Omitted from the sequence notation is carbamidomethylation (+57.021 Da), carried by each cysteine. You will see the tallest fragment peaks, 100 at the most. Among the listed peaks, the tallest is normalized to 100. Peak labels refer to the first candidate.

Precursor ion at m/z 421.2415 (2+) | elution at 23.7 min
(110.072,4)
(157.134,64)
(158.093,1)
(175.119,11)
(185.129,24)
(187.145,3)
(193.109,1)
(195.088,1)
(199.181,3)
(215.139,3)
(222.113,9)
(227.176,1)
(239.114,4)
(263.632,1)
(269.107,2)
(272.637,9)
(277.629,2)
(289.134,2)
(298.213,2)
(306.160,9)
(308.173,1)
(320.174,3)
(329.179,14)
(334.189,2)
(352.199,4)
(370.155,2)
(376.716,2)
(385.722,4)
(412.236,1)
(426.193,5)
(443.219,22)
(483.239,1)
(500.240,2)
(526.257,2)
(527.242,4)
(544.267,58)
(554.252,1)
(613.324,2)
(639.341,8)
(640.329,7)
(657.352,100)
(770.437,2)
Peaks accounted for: 110.07 = imm. H | 157.13 = a2 | 158.09 = y1-17 | 175.12 = y1 | 185.13 = b2 | 187.15 = int LT-28 | 199.18 = int IL-28 | 215.14 = int LT | 227.18 = int IL | 239.11 = int TH | 263.63 = y4-18(2+) | 269.11 = int HM | 272.64 = y4(2+) | 289.13 = y2-17 | 298.21 = b3 | 306.16 = y2 | 320.17 = y5-18(2+) | 329.18 = y5(2+) | 334.19 = int LTH-18 | 352.20 = int LTH | 370.16 = int THM | 376.72 = y6-18(2+) | 385.72 = y6(2+) | 412.24 = precursor-18(2+) | 426.19 = y3-17 | 443.22 = y3 | 483.24 = int LTHM | 526.26 = y4-18 | 527.24 = y4-17 | 544.27 = y4 | 639.34 = y5-18 | 640.33 = y5-17 | 657.35 = y5 | 770.44 = y6
Match: AILTHMR
Chance of being right: 0.99
Formula: C36H64N12O9S
Mass error: +5.3 ppm
Source protein: Protein Wnt-4 (WNT4, P56705)
Position in protein: 197-203
Measured neutral mass: 840.468 Da

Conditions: The biological source of the sample is Homo sapiens. Proteins were cut into peptides with trypsin. Ions fragmented via HCD.